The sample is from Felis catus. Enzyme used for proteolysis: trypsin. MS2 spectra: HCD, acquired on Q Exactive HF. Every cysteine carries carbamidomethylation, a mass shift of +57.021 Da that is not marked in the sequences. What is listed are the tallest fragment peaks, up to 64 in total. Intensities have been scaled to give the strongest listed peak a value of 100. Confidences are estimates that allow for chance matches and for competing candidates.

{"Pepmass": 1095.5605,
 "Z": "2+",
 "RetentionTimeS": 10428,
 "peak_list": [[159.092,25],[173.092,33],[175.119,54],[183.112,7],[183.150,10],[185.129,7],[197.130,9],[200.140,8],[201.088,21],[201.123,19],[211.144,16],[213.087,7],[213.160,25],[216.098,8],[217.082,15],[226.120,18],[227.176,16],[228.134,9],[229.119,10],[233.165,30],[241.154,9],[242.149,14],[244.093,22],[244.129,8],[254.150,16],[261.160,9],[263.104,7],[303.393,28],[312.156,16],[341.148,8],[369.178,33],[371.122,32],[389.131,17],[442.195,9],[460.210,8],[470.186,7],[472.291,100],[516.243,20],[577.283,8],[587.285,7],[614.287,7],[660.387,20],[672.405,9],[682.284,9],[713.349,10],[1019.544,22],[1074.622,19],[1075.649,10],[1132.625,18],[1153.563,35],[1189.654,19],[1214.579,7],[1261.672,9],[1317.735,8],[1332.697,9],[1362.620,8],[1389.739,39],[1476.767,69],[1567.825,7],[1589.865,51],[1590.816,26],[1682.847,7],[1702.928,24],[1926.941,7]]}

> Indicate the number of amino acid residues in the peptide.
Its length is 21 residues.

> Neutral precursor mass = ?
From (m/z − 1.00728) × 2 we get 2189.106 Da.

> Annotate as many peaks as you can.
175.119 y1 +R, 672.405 y6, 1019.544 y9 +FAE, 1132.625 y10 +I, 1261.672 y11 +E, 1332.697 y12 +A, 1389.739 y13 +G, 1476.767 y14 +S, 1589.865 y15 +L, 1702.928 y16 +L, 217.082 b2 +ES, 389.131 b4 +GD, 371.122 b4-H2O, 470.186 b5-H2O, 1153.563 b12-H2O, 216.098 int. SGA

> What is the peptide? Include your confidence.
ESGDVLLSGAEIFAELGEVVR
Reliability: 99%

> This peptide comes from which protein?
Ketimine reductase mu-crystallin (CRYM, A0ABI7YTM2), residues 257 to 277.

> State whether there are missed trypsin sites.
Zero.

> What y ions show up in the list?
y1, y6, y9, y10, y11, y12, y13, y14, y15 and y16.

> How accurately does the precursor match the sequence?
Taking 1095.5681 as the calculated m/z, the error equals -6.9 ppm.